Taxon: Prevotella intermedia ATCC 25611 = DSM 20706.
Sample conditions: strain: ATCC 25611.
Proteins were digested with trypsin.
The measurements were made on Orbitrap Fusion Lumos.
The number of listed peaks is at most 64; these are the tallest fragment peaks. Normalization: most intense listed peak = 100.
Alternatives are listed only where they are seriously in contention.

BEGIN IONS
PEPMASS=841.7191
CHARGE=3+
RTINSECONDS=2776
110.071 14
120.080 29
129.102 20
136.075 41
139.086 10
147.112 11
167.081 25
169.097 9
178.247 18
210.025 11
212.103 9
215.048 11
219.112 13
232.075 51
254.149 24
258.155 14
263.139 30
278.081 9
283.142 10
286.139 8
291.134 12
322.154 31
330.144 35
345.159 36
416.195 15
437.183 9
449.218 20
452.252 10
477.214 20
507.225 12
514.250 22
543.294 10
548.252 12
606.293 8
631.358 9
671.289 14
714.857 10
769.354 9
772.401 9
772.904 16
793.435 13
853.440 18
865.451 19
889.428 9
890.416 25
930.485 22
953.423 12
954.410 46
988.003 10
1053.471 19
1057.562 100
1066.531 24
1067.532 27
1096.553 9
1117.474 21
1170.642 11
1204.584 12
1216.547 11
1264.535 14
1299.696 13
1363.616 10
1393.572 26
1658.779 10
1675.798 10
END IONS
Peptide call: AC[+57.0215]IAVGTQPDFFVYPGEPHN[+0.9840]M[+15.9949]R (90%)
Molecular formula: C112H163N29O34S2 | Calculated monoisotopic mass: 2522.1359 Da | Stretches of unproven order: A1-C2, V5-F11, P15-E17, P18-H19, M21-R22
Ion assignments: imm(H) (110.071) | imm(F) (120.080) | imm(Y) (136.075) | b2 (232.075) | y2-CH4SO (258.155) | y2 (322.154) | b3 (345.159) | b4 (416.195) | y3 (437.183) | internal-PDFF (507.225) | internal-PDFFV (606.293) | y5 (671.289) | internal-PDFFVY (769.354) | y8-CH4SO (890.416) | y8 (954.410) | y9-CH4SO (1053.471) | y9 (1117.474) | y10 (1216.547) | y11 (1363.616)